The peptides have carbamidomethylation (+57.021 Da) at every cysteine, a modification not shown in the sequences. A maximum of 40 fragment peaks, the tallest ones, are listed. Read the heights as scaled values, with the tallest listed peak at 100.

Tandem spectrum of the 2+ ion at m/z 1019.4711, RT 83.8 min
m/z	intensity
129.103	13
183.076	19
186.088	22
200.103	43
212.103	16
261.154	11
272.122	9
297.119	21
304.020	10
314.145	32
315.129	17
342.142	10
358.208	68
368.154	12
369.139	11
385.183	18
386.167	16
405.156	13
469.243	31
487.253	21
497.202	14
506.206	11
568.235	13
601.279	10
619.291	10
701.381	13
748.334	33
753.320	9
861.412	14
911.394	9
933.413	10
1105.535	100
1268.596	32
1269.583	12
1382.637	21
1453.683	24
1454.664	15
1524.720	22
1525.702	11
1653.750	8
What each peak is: y2 = 261.15, y3 = 358.21, y4 = 487.25, y6 = 701.38, y7 = 861.41, y9 = 1105.54, y10 = 1268.60, y11 = 1382.64, y12 = 1453.68, y13 = 1524.72, y14 = 1653.75, b2 = 200.10, b3 = 314.15, b4 = 385.18, b9 = 933.41, y1-H2O = 129.10, y4-H2O = 469.24, b2-NH3 = 183.08, b3-NH3 = 297.12, b4-NH3 = 368.15, b5-NH3 = 497.20, b6-NH3 = 568.24, b8-NH3 = 753.32, int(NA) = 186.09, int(PN) = 212.10, int(AEA) = 272.12, int(NAE) = 315.13, int(NAEA) = 386.17, int(PFC) = 405.16, int(PFCT) = 506.21, int(PFCTI) = 619.29, int(PFCTIE) = 748.33
First choice: AQNAEAANYPFCTIEPNK [almost certain, 99%]
Mods: only the fixed ones
Molecular formula: C88H132N24O30S
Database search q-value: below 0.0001
Protein's organism: Helicobacter cinaedi
Measured neutral mass: 2036.928 Da
Residues whose order the peaks leave open: A1-Q2, P10-F11, T13-I14, N17-K18

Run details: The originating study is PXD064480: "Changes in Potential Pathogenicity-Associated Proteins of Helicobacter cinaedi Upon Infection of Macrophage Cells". Source organism: Helicobacter cinaedi CCUG 18818 = ATCC BAA-847. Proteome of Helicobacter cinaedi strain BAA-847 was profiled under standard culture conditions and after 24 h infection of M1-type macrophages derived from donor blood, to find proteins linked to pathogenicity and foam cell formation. Experimental condition: strain: ATCC BAA-847. Enzyme: trypsin. Which instrument? Q Exactive HF.